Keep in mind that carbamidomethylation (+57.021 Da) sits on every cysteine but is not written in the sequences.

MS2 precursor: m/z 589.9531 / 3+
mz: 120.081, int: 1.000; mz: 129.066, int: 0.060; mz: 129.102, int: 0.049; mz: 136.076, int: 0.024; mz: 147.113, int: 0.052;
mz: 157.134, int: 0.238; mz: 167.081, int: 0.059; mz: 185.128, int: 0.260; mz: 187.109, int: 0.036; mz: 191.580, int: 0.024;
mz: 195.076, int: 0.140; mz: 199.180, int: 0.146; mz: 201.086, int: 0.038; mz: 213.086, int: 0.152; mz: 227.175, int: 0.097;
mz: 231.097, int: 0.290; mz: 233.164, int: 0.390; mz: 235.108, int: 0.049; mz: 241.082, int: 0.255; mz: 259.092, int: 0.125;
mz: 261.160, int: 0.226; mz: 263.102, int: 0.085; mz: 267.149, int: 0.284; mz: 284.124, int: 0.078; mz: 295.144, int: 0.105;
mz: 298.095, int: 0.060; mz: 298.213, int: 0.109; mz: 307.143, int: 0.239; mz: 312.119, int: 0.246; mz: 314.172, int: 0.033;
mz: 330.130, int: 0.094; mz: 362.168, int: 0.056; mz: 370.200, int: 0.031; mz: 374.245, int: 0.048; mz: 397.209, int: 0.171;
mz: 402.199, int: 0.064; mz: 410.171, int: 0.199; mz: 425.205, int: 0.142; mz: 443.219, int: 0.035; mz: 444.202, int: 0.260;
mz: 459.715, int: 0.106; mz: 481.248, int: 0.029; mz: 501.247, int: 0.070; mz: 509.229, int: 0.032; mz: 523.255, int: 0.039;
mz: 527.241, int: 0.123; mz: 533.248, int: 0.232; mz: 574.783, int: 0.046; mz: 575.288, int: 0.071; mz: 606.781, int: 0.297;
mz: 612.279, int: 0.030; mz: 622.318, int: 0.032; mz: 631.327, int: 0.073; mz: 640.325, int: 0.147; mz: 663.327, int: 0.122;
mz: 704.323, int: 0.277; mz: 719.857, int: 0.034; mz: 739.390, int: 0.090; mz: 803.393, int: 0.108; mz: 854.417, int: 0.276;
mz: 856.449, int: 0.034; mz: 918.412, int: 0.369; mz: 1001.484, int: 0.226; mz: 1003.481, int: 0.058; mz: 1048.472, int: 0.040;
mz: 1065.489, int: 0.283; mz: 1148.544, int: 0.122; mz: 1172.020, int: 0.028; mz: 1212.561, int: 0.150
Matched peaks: y1 147.113, y2 307.143, y3 444.202, y9 1212.561, y9++ 606.781, y10++ 663.327, y11++ 719.857, b2 259.092, b3 330.130, b4 443.219, y1-H2O 129.102, y4-CH4SO 527.241, y9-CH4SO++ 574.783, y10-CH4SO++ 631.327, b2-H2O 241.082, b3-H2O 312.119, b4-H2O 425.205, a2 231.097, internal ALI 298.213, internal EAL 314.172, internal FDV 362.168, internal ILF 374.245, F immonium 120.081
Possible identities:
  EEALILFDVFM[+15.9949]HCK [fairly high]
  EEALIFLDVFM[+15.9949]HCK [very low]
These differ by one swap of neighbours.
Formula: C80H122N18O23S2
Calculated mass: 1766.8372 Da
Mass error: +0.2 ppm
Explained intensity: 40%
Cleavages seen: 7 of 13
Precursor neutral mass: 1766.837 Da
Order not fixed by the main ion series: L6-M11

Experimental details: The enzyme used for digestion was trypsin. What were the spectra measured on? Q Exactive HF.